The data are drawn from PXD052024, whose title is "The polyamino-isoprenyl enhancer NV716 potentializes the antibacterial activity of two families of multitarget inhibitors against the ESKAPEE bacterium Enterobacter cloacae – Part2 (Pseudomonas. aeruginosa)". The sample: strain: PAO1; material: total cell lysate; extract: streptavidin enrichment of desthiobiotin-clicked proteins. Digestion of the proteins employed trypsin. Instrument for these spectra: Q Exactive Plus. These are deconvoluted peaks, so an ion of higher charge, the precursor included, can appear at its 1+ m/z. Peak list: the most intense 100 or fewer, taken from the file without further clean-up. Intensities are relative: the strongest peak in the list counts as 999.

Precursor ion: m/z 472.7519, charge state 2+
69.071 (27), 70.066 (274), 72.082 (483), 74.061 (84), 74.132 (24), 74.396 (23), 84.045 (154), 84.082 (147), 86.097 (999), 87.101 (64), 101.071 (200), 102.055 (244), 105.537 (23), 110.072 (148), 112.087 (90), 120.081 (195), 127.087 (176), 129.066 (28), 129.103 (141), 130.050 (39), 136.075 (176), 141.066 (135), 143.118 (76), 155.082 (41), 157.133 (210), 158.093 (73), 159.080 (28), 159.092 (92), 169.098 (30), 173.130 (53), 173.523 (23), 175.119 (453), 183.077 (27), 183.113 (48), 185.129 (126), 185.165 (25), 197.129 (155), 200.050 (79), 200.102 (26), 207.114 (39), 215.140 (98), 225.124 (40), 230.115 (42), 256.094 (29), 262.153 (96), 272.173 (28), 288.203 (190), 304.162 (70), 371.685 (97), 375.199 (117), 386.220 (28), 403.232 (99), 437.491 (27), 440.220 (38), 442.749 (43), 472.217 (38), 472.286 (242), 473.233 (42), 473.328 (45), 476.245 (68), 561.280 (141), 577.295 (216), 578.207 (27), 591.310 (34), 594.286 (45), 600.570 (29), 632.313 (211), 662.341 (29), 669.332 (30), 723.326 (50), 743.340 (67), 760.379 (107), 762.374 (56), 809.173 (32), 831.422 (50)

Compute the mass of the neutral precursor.
Subtract 1.00728 from the m/z and multiply the result by 2: 943.489 Da.

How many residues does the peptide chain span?
8 amino acid residues.

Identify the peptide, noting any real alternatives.
* LAQAWAER [secure]

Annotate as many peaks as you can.
immonium L/I = 86.097; y1 = 175.119; immonium E = 102.055; y5 = 632.313; a2 = 157.133; immonium Q = 101.071; immonium E-H2O = 84.045; y4 = 561.280; b2 = 185.129; y3 = 375.199; y6 = 760.379; y6-H2O++ = 371.685; immonium W = 159.092; immonium R-NH3 = 112.087; y1-NH3 = 158.093; y2 = 304.162; y6-NH3 = 743.340; immonium L/I M+1 = 87.101; y7 = 831.422